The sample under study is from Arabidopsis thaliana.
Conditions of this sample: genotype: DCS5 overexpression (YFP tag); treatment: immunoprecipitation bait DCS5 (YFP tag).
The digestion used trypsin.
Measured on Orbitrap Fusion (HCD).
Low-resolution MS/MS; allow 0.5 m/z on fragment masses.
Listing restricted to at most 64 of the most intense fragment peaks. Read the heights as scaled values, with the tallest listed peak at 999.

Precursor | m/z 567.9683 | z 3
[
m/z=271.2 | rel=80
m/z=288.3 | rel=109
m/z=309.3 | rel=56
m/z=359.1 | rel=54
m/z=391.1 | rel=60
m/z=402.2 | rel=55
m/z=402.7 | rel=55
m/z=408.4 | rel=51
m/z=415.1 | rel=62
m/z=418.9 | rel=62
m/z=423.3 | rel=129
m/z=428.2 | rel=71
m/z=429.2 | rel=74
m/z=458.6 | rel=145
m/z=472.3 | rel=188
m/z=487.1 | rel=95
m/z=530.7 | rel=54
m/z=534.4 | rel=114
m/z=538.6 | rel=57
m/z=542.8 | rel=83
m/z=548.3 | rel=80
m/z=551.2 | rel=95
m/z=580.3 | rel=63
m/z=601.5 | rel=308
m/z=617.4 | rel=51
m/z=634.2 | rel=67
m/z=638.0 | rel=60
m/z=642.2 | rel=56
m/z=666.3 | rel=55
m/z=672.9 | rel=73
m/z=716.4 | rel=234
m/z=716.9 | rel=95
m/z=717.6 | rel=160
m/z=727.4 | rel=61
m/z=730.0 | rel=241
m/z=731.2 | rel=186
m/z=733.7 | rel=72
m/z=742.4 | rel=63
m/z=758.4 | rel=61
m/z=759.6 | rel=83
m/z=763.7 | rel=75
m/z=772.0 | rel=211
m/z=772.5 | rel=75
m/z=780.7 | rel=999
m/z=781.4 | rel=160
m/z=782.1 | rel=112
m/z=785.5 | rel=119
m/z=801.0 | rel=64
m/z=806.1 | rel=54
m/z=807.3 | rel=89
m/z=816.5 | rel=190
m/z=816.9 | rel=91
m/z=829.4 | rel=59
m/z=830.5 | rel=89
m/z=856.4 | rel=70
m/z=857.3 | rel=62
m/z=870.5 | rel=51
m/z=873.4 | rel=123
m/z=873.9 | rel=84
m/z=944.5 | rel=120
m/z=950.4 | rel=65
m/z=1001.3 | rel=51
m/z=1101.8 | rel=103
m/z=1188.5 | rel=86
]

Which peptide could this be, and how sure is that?
AATNRPFDLDEAIIR [almost certain]

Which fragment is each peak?
780.7 = y13++; 601.5 = y5; 730.0 = y12++; 716.4 = y6; 472.3 = y4; 873.4 = b8; 944.5 = y8; 288.3 = y2; 487.1 = y12+++; 551.2 = b10++; 1188.5 = y10; 271.2 = y2-NH3; 672.9 = y11++; 856.4 = b8-NH3; 758.4 = b7; 829.4 = y7

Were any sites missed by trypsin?
None were missed.

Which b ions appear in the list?
b7, b8 and b10.